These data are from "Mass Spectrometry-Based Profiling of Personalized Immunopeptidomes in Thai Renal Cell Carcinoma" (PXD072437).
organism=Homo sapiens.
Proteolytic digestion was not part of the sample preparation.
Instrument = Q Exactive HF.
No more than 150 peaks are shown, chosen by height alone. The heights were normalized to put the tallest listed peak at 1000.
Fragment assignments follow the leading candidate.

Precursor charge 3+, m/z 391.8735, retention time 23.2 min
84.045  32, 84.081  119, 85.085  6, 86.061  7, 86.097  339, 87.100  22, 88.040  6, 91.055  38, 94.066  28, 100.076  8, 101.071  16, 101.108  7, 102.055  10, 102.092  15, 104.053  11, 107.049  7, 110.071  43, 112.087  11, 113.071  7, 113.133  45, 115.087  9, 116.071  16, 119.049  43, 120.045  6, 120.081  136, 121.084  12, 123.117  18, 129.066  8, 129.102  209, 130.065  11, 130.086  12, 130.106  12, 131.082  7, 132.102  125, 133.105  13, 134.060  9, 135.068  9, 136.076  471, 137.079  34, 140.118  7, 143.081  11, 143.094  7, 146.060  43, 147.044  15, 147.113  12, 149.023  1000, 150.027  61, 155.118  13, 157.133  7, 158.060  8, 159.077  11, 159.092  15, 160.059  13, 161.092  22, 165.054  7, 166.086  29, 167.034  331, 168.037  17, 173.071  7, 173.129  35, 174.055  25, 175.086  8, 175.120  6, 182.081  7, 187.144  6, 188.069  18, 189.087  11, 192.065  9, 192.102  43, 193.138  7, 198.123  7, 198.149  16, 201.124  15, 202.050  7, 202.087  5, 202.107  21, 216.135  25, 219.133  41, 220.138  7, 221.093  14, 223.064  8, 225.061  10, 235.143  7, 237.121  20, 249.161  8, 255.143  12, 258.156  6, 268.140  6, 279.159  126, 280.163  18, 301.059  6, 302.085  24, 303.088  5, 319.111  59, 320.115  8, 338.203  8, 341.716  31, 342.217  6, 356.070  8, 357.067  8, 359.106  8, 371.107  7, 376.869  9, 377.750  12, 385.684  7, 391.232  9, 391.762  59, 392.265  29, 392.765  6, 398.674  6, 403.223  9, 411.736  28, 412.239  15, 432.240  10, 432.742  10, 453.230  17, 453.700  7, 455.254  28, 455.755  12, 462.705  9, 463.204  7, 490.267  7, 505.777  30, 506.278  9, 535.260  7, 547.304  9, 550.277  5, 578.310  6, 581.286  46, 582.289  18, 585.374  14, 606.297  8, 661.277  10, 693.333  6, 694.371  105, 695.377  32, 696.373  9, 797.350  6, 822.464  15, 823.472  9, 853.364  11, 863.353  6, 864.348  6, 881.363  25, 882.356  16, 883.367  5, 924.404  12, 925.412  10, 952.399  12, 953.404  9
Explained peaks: 136.076 immonium Y, 86.097 immonium L/I, 120.081 immonium F, 84.081 immonium K-NH3, 694.371 y5+, 581.286 y4+, 137.079 immonium Y M+1, 84.045 immonium Q-NH3, 695.377 y5+ M+1, 505.777 y8++, 166.086 y1+, 455.254 y7++, 411.736 y6++, 87.100 immonium L/I M+1, 237.121 a2+, 582.289 y4+ M+1, 453.230 y3+, 101.071 immonium Q, 822.464 y6+, 412.239 y6++ M+1, 455.755 y7++ M+1, 121.084 immonium F M+1, 112.087 immonium R-NH3, 104.053 immonium M, 403.223 y6-NH3++, 696.373 y5+ M+2, 506.278 y8++ M+1, 823.472 y6+ M+1, 101.108 immonium K, 85.085 immonium K-NH3 M+1
Peptide matches: {"YTSKLQRMF": "very high, 99%"}
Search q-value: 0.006 | Neutral mass: 1172.599 Da | Order not fixed by the main ion series: R7-M8